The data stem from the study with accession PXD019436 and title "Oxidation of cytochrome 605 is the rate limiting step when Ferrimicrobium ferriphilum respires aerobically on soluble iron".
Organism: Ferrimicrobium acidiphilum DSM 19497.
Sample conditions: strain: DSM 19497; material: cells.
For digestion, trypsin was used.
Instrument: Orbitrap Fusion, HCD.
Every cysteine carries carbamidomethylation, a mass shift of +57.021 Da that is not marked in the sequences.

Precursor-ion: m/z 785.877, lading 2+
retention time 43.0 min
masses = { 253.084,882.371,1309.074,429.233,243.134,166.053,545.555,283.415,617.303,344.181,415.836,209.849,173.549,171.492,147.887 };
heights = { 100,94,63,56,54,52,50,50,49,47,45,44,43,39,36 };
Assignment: IETVVFGPADFAASM[Oxidation], probable
PTMs: oxidation on M15 | Elemental formula: C71H107N15O23S | Monoisotopic mass: 1569.7385 Da | Share of listed intensity explained: 49% | Bonds covered: 5 of 14 | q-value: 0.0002
Marked peaks:
  166.053 y1
  243.134 b2
  253.084 y2
  344.181 b3
  429.233 internal ETVV
  882.371 y9